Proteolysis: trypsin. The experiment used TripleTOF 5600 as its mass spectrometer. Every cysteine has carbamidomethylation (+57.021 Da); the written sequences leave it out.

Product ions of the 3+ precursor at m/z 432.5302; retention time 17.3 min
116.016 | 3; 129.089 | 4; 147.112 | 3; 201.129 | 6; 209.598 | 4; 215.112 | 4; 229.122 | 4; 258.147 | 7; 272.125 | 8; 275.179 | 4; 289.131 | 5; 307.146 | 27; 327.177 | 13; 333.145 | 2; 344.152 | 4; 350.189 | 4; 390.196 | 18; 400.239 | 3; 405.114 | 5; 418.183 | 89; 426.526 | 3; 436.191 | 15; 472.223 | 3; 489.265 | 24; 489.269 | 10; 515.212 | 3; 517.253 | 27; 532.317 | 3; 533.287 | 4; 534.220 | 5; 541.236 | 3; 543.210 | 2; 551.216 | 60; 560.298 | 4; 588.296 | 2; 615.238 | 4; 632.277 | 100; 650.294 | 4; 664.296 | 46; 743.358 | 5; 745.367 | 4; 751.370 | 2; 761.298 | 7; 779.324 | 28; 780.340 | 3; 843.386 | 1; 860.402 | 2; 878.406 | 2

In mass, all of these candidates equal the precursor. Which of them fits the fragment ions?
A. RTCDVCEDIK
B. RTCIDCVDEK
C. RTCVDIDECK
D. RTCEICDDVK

It is C, RTCVDIDECK.

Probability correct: 99%
What each peak is:
- 147.112: y1
- 209.598: b3(2+)
- 289.131: y2-H2O
- 307.146: y2
- 390.196: a3
- 418.183: b3
- 426.526: precursor-H2O(3+)
- 436.191: y3
- 489.265: a4
- 517.253: b4
- 551.216: y4
- 632.277: b5
- 664.296: y5
- 745.367: b6
- 761.298: y6-H2O
- 779.324: y6
- 860.402: b7
- 878.406: y7